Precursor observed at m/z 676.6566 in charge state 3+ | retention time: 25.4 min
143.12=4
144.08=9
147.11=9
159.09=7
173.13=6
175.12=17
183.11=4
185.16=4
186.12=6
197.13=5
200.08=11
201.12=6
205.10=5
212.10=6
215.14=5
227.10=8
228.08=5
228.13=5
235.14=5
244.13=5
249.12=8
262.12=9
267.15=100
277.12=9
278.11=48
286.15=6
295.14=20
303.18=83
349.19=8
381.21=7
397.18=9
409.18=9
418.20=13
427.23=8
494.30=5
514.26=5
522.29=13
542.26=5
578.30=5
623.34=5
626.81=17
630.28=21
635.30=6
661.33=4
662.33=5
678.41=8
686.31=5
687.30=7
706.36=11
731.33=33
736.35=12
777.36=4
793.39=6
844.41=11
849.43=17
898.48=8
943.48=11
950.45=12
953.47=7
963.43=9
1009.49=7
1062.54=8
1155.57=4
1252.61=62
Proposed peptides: {"(cam)-FFGGYVPEMVLTPDDQR": "very low", "FFGGYVPE(cam)MVLTPDDQR": "very low", "FFGGYVPEM(cam)VLTPDDQR": "very low"}
Localization is not certain.
Neutral mass: 2026.948 Da
Identified fragments, assuming the first: 175.12 is y1, 303.18 is y2, 418.20 is y3, 630.28 is y5, 731.33 is y6, 844.41 is y7, 943.48 is y8, 205.10 is b1, 409.18 is b3, 286.15 is y2-NH3, 262.12 is internal FGG, 278.11 is internal GGY

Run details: Organism of origin: Homo sapiens. The sample: run type: fraction series; strain: 143B osteosarcoma-derived cybrid; genotype: lacking mitochondrial MT-CO2 (Cox2); extract: blue-native gel slice, in-gel tryptic digest; fraction: 36. The digest was prepared with trypsin. The instrument was Q Exactive, and the fragmentation method was HCD.